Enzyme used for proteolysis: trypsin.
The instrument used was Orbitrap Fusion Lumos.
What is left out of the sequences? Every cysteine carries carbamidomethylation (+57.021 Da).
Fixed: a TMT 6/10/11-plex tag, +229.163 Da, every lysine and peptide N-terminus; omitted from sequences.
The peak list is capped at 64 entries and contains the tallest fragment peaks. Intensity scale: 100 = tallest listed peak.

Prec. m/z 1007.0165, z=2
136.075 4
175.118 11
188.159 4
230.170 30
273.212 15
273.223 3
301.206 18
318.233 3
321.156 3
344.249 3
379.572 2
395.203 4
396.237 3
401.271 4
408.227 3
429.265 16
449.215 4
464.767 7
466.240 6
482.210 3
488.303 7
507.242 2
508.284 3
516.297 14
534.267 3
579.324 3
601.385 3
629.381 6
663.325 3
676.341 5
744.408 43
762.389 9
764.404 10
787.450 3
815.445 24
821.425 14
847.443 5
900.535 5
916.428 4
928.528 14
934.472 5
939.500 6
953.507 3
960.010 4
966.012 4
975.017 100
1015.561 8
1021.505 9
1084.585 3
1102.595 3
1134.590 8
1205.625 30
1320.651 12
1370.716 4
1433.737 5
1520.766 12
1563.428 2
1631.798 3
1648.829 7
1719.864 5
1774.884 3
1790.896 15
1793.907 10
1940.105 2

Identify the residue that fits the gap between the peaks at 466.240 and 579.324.
Taking the difference yields 113.084, in agreement with leucine or isoleucine (L/I), residue mass 113.084.

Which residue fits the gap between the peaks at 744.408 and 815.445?
A difference of 71.037 is observed; it matches alanine (A), residue mass 71.037.

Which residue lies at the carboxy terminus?
Arginine, R.

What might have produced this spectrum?
#1 AQSLDALSSM(+15.99)ANIAGYR (99%)

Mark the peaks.
| m/z | ion |
|---|---|
| 175.12 | y1 |
| 395.20 | y3 |
| 466.24 | y4 |
| 579.32 | y5 |
| 764.40 | y7 |
| 301.21 | b1 |
| 429.27 | b2 |
| 516.30 | b3 |
| 629.38 | b4 |
| 744.41 | b5 |
| 815.45 | b6 |
| 928.53 | b7 |
| 1015.56 | b8 |
| 1102.60 | b9 |
| 321.16 | y2-NH3 |
| 449.22 | y4-NH3 |
| 676.34 | y6-NH3 |
| 847.44 | y8-CH4SO |
| 934.47 | y9-CH4SO |
| 1021.51 | y10-CH4SO |
| 1134.59 | y11-CH4SO |
| 1205.63 | y12-CH4SO |
| 1320.65 | y13-CH4SO |
| 1433.74 | y14-CH4SO |
| 1520.77 | y15-CH4SO |
| 1648.83 | y16-CH4SO |
| 1084.59 | b9-H2O |
| 1370.72 | b12-CH4SO |
| 273.21 | a1 |
| 401.27 | a2 |
| 488.30 | a3 |
| 601.39 | a4 |
| 787.45 | a6 |
| 900.54 | a7 |
| 975.02 | p-CH4SO 2+ |
| 136.08 | immonium Y |
| 230.17 | cleaved tag |